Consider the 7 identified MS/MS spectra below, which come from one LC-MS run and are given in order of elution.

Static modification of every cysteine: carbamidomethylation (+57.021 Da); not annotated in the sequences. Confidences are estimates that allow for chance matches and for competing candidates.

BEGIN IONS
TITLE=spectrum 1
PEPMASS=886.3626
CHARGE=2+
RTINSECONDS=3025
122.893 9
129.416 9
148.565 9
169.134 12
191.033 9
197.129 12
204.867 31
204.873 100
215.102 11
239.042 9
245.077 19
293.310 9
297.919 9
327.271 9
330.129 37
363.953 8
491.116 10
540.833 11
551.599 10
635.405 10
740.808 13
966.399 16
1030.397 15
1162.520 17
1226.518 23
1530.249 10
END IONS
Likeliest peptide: VDDESPVGDQFCM[Oxidation]EK
Match confidence: high, 90%
Other candidates: none in contention
PTMs: oxidation on M13; Share of listed intensity explained: 27%; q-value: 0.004
Explained peaks: 330.129 b3, 1226.518 y10, 1162.520 y10-CH4SO, 966.399 y8-CH4SO, 1030.397 y8, 215.102 b2

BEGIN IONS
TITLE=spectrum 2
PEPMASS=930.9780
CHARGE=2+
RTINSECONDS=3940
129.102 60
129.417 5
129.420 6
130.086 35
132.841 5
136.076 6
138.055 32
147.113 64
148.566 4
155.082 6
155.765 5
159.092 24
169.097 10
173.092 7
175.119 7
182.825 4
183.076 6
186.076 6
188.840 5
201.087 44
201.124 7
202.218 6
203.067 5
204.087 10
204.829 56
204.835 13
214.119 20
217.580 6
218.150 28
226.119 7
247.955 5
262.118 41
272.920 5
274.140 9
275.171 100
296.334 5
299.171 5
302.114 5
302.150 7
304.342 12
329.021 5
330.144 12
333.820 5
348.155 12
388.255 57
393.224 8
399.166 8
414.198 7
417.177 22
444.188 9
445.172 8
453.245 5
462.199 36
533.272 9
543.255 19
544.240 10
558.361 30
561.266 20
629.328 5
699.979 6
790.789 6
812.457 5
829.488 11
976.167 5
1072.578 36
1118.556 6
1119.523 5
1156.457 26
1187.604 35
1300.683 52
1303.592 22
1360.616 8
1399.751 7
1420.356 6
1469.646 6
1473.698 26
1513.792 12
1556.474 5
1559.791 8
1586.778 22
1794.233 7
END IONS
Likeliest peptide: EAFNVIDQDRDGIIGAK
Match confidence: very high, 99%
Other candidates: none in contention
PTMs: none; Share of listed intensity explained: 67%; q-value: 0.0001
Explained peaks: 275.171 y3, 147.113 y1, 129.102 y1-H2O, 388.255 y4, 1300.683 y12, 201.087 b2, 262.118 FN internal, 462.199 b4, 1072.578 y10, 1187.604 y11, 130.086 y1-NH3, 558.361 y6, 218.150 y2, 1473.698 b13, 1303.592 b11, 1586.778 b14, 561.266 b5, 214.119 NV internal, 543.255 b5-H2O, 348.155 b3, 1513.792 y14, 330.144 b3-H2O, 829.488 y8, 544.240 b5-NH3, 533.272 a5, 444.188 b4-H2O, 1360.616 b12, 445.172 b4-NH3, 173.092 a2, 1399.751 y13, 201.124 y2-NH3, 183.076 b2-H2O, 812.457 y8-NH3

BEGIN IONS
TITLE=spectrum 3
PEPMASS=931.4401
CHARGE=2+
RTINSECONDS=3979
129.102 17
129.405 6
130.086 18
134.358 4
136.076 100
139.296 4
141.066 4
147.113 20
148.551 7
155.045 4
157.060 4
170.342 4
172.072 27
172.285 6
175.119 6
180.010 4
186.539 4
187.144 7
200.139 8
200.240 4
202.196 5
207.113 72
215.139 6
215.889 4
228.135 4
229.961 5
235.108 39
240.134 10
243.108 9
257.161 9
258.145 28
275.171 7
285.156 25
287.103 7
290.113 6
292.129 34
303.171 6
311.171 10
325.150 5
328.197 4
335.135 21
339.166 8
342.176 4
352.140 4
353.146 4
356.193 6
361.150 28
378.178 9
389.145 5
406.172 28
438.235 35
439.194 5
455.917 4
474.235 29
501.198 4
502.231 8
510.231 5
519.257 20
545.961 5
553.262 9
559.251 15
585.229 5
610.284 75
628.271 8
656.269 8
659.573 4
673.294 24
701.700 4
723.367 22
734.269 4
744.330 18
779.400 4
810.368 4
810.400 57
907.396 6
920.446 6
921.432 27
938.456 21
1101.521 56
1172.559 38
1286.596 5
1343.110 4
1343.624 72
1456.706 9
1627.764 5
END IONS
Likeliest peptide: AYGNLGNAYQSLGDYQK
Match confidence: very high, 99%
Other candidates: none in contention
PTMs: none; Share of listed intensity explained: 79%; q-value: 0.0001
Explained peaks: 136.076 Y immonium, 610.284 y5, 1343.624 y12, 207.113 a2, 810.400 y7, 1101.521 y9, 235.108 b2, 1172.559 y10, 438.235 y3, 292.129 b3, 406.172 b4, 258.145 y2-NH3, 921.432 y8-NH3, 172.072 GN internal, 285.156 GNL internal, 673.294 b7-NH3, 723.367 y6, 938.456 y8, 335.135 YGN internal, 519.257 b5, 147.113 y1, 744.330 b8-NH3, 130.086 y1-NH3, 129.102 y1-H2O, 559.251 b6-NH3, 553.262 y4, 1456.706 y13, 243.108 GNA internal, 257.161 y2-H2O, 378.178 a4, 502.231 b5-NH3, 200.139 NL-CO internal, 275.171 y2, 356.193 LGNA internal, 920.446 y8-H2O, 907.396 b9-NH3, 1627.764 y15, 1286.596 y11, 389.145 b4-NH3, 228.135 NL internal, 342.176 GNLG internal

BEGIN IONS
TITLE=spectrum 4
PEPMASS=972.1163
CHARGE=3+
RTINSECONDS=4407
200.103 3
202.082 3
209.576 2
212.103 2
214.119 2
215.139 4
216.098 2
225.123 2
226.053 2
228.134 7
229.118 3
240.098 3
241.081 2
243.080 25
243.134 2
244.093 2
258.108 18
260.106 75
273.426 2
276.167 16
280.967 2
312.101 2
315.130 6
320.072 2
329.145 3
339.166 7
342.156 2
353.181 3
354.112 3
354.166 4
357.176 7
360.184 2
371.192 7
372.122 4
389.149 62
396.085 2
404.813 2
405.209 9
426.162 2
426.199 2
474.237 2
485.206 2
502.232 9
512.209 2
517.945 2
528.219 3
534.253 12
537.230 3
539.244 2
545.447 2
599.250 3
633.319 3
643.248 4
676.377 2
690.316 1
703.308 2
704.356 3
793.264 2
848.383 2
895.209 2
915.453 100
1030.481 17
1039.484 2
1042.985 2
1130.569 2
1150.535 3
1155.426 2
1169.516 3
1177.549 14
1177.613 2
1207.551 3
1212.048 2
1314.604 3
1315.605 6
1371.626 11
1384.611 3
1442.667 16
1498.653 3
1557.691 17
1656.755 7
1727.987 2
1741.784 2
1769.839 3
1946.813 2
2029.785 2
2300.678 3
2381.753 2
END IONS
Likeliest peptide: MQELNSQAQDLVDAGHFDPNAVEETR
Match confidence: very high, 99%
Other candidates: none in contention
PTMs: none; Share of listed intensity explained: 80%; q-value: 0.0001
Explained peaks: 915.453 y8, 260.106 b2, 389.149 b3, 243.080 b2-NH3, 258.108 QE internal, 1557.691 y14, 276.167 y2, 1442.667 y13, 1177.549 y10, 534.253 y4, 1371.626 y12, 405.209 y3, 502.232 b4, 357.176 ELN internal, 339.166 ELN-H2O internal, 1656.755 y15, 371.192 QEL internal, 228.134 LN internal, 315.130 AQD internal, 215.139 EL-CO internal, 372.122 b3-NH3, 1769.839 y16, 200.103 QA internal, 1314.604 y11, 240.098 QE-H2O internal, 704.356 y6, 229.118 DL internal, 202.082 NS internal, 599.250 b5-NH3, 633.319 y5, 353.181 QEL-H2O internal, 244.093 QD internal, 485.206 b4-NH3, 225.123 EL-H2O internal, 216.098 SQ internal, 474.237 a4, 703.308 b6, 212.103 PN internal, 342.156 GHF internal, 243.134 EL internal

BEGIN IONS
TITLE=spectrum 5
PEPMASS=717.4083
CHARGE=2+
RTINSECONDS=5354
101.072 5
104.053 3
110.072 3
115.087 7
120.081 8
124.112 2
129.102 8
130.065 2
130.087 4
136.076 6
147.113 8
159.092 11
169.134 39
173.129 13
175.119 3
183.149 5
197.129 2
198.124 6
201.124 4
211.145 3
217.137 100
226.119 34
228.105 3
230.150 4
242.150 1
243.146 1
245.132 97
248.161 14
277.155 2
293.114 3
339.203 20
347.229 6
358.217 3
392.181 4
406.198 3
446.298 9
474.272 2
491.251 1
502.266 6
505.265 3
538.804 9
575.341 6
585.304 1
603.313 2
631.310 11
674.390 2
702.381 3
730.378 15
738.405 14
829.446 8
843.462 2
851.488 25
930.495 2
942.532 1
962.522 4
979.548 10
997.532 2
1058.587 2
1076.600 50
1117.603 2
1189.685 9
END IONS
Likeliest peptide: IMLPQLYEVVTK
Match confidence: very high, 99%
Other candidates: none in contention
PTMs: none; Share of listed intensity explained: 83%; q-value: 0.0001
Explained peaks: 217.137 a2, 245.132 b2, 1076.600 y9, 226.119 PQ internal, 851.488 y7, 339.203 LPQ internal, 730.378 PQLYEV internal, 738.405 y6, 248.161 y2, 173.129 VT-CO internal, 631.310 PQLYE internal, 979.548 y8, 446.298 y4, 1189.685 y10, 538.804 y9 2+, 129.102 y1-H2O, 147.113 y1, 347.229 y3, 502.266 PQLY internal, 198.124 PQ-CO internal, 136.076 Y immonium, 575.341 y5, 183.149 LP-CO internal, 101.072 Q immonium, 201.124 VT internal, 962.522 y8-NH3, 230.150 y2-H2O, 130.087 y1-NH3, 392.181 YEV internal, 505.265 LYEV internal, 211.145 LP internal, 104.053 M immonium, 358.217 b3, 293.114 YE internal, 406.198 LYE internal, 1058.587 y9-H2O, 277.155 LY internal, 242.150 QL internal, 491.251 YEVV internal

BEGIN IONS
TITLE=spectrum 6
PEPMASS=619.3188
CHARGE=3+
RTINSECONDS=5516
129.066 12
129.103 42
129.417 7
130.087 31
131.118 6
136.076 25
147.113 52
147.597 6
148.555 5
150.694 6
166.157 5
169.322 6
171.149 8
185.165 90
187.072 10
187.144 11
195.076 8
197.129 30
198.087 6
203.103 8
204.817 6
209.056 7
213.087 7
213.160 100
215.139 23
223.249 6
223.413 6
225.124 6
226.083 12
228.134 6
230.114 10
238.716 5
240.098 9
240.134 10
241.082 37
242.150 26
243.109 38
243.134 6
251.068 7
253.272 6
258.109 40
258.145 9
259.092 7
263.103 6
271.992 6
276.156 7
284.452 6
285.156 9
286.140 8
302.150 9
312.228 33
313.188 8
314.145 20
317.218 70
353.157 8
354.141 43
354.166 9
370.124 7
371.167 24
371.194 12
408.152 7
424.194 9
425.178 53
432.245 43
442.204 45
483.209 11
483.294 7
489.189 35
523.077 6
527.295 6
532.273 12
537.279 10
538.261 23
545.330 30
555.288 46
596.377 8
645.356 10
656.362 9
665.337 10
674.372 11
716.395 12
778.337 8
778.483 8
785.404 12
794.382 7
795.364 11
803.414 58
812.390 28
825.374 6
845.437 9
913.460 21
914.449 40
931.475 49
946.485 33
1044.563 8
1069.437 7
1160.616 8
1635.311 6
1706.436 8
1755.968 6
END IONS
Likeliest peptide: QNQALQELQEEIDGLK
Match confidence: very high, 99%
Other candidates: none in contention
PTMs: none; Share of listed intensity explained: 59%; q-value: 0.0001
Explained peaks: 317.218 y3, 803.414 y7, 425.178 b4-NH3, 147.113 y1, 931.475 y8, 555.288 b5, 442.204 b4, 354.141 b3-NH3, 432.245 y4, 129.103 y1-H2O, 914.449 y8-NH3, 258.109 QE internal, 243.109 b2, 241.082 EE-H2O internal, 130.087 y1-NH3, 545.330 y5, 812.390 b7, 242.150 LQ internal, 371.167 b3, 215.139 EL-CO internal, 538.261 b5-NH3, 913.460 y8-H2O, 314.145 NQA internal, 785.404 y7-H2O, 226.083 b2-NH3, 371.194 LQE internal, 674.372 y6, 795.364 b7-NH3, 665.337 b6-H2O, 230.114 QE-CO internal, 537.279 b5-H2O, 424.194 b4-H2O, 240.098 QE-H2O internal, 656.362 y6-H2O, 1044.563 y9, 286.140 IDG internal, 313.188 QAL internal, 353.157 b3-H2O, 794.382 b7-H2O, 259.092 EE internal, 243.134 EL internal, 225.124 EL-H2O internal, 527.295 a5

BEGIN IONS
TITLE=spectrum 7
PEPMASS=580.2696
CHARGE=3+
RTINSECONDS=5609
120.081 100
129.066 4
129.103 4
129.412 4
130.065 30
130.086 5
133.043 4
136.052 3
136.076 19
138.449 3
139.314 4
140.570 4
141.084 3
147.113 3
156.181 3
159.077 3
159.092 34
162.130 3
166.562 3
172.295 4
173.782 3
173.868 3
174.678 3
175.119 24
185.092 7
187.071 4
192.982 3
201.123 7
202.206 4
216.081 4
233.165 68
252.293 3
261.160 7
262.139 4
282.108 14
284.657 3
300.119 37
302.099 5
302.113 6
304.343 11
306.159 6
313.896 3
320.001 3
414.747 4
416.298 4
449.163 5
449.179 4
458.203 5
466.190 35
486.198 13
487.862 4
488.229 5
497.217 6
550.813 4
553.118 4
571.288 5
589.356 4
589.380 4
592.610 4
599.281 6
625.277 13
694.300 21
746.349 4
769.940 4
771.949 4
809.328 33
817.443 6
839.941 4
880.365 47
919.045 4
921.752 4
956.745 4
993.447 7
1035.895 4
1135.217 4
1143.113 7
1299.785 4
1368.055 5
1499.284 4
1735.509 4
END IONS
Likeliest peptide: FIPSDWLADDICMR
Match confidence: very high, 99%
Other candidates: none in contention
PTMs: only the fixed ones; Share of listed intensity explained: 63%; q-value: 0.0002
Explained peaks: 120.081 F immonium, 233.165 a2, 880.365 y7, 300.119 PSD internal, 466.190 y3, 159.092 W immonium, 809.328 y6, 175.119 y1, 694.300 y5, 282.108 PSD-H2O internal, 486.198 PSDW internal, 993.447 y8, 261.160 b2, 185.092 PS internal, 306.159 y2, 302.113 DW internal, 599.281 PSDWL internal, 449.163 y3-NH3, 302.099 ADD internal, 187.071 AD internal, 133.043 C(cam) immonium, 746.349 b6, 159.077 AD-CO internal

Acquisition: The peptides come from proteins digested with trypsin. Analysis was carried out on Q Exactive.